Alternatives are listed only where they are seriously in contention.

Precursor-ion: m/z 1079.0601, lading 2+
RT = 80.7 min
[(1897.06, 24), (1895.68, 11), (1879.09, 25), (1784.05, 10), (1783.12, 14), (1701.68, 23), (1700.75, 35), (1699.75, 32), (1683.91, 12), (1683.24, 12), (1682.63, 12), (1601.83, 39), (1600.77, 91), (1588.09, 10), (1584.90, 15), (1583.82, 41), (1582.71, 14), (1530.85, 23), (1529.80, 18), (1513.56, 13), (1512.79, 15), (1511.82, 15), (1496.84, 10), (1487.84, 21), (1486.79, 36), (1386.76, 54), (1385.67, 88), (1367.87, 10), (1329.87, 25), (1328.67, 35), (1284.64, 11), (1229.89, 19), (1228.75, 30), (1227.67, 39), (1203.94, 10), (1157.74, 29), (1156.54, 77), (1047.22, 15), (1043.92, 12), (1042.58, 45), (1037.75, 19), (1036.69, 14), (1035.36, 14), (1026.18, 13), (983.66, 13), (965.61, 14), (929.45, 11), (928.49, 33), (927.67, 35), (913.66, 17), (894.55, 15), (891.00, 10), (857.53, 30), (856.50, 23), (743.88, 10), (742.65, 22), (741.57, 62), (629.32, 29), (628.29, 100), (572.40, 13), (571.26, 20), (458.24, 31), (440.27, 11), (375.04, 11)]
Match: ASSLVVNTGTANDADLGPVISR
P(correct): 99%
Monoisotopic mass: 2156.1073 Da
Precursor error: -0.8 ppm
Bond coverage: 14 of 21
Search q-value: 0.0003
Precursor neutral mass: 2156.106 Da
Order not fixed by the main ion series: A1-V5, V19-R22
Fragment matches: 571.26 is y5+, 628.29 is y6+, 741.57 is y7+, 856.50 is y8+, 927.67 is y9+, 1042.58 is y10+, 1156.54 is y11+, 1227.67 is y12+, 1328.67 is y13+, 1385.67 is y14+, 1486.79 is y15+, 1600.77 is y16+, 1699.75 is y17+, 458.24 is b5+, 1529.80 is b16+, 1683.91 is b18+, 1582.71 is y16-H2O+, 891.00 is y18-H2O++, 440.27 is b5-H2O+, 1284.64 is b14-NH3+, 1511.82 is b16-H2O+, 1512.79 is b16-NH3+, 629.32 is y6+ M+1, 742.65 is y7+ M+1, 1157.74 is y11+ M+1, 1228.75 is y12+ M+1, 1329.87 is y13+ M+1, 1386.76 is y14+ M+1, 1487.84 is y15+ M+1, 1601.83 is y16+ M+1, 1700.75 is y17+ M+1

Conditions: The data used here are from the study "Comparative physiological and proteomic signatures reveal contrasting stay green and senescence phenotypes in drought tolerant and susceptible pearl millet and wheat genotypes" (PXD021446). The study covers Triticum aestivum and [Pennisetum] glaucum subsp. monodii. SDS/phenol protein extraction, SDS-PAGE pre-fractionation, in-gel trypsin digestion; 1 µg peptides on EASY-Spray C18 50 cm column, 90 min gradient, nESI-MS/MS on LTQ Orbitrap Elite, top-20 CID data-dependent acquisition; NSAF label-free quantification. Experimental condition: extract: total protein, SDS-PAGE pre-fractionated, in-gel tryptic digest. Proteins were subjected to digestion with trypsin. The fragmentation method was CID, and the measurements were made on LTQ Orbitrap Elite. Fragment tolerance: 0.5 m/z.